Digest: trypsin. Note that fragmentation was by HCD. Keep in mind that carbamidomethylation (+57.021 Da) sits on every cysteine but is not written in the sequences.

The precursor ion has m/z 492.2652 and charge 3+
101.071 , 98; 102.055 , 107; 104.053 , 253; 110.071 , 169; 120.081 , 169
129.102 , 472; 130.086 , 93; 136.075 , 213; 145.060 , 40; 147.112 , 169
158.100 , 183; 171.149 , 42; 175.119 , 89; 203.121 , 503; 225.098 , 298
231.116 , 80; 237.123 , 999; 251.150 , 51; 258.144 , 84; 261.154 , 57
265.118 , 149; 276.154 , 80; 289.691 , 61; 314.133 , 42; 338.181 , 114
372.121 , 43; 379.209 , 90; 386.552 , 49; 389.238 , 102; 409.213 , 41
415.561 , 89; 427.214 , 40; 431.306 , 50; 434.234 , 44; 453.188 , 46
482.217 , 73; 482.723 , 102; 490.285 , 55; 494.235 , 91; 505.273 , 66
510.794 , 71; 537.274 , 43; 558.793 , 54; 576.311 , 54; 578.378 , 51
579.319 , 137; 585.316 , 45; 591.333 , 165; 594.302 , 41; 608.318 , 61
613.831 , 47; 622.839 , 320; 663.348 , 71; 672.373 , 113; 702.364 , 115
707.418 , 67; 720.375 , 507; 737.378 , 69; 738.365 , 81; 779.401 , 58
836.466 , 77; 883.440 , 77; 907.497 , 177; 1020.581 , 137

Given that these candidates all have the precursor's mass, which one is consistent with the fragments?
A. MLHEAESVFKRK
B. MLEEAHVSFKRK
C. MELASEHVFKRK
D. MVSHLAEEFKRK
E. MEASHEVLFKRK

MVSHLAEEFKRK, option D.

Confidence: 0.99
Peak assignments:
mz,ion
203.12,a2
129.10,y1-H2O
622.84,y10++
104.05,imm. M
907.50,y7
120.08,imm. F
110.07,imm. H
147.11,y1
579.32,y9++
1020.58,y8
338.18,SHL internal
672.37,y11++
102.06,imm. E
130.09,y1-NH3
415.56,y10+++
231.12,b2
836.47,y6
510.79,y8++
707.42,y5
289.69,y4++
578.38,y4
431.31,y3
386.55,y9+++
613.83,y10-H2O++